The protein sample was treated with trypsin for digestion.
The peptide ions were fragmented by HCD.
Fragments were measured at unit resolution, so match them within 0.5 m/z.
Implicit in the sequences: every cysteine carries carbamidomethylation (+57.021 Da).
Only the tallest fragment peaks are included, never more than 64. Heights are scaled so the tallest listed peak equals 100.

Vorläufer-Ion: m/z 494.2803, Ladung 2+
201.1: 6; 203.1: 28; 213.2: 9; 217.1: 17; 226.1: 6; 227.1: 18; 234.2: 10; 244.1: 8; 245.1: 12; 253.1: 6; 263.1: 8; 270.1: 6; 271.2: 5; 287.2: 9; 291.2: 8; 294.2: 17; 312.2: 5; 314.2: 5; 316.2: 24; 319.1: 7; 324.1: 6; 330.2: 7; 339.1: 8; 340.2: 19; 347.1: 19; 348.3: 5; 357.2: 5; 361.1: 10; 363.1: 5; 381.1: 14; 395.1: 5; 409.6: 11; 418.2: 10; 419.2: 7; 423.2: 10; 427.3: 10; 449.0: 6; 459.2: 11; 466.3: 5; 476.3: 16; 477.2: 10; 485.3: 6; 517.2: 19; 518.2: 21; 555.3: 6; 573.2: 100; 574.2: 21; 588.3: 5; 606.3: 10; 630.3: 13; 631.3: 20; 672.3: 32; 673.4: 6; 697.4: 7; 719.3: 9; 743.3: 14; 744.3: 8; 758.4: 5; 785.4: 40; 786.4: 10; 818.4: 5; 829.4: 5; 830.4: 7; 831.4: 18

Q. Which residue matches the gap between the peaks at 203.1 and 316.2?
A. The two peaks differ by 113.1; this matches leucine or isoleucine (L/I), residue mass 113.1.

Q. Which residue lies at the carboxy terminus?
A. K, that is, lysine.

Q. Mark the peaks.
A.
y2: 234.2
y3: 347.1
y4: 476.3
y5: 573.2
y5²⁺: 287.2
y6: 672.3
y7: 785.4
b2: 203.1
b3: 316.2
y2-NH3: 217.1
y5-H2O: 555.3
y4-NH3 or y8²⁺: 459.2
prec-H2O²⁺: 485.3
y5 M+1: 574.2
y6 M+1: 673.4
y7 M+1: 786.4

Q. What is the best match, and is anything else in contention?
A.
  AMLVPELSK | 99%

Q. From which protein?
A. Homoserine kinase (thrB, P04948), residues 231 to 239.

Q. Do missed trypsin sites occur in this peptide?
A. No.

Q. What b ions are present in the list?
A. b2 and b3.

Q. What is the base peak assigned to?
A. The signal at m/z 573.2 is annotated y5: the last 5 residues (PELSK), charge 1+.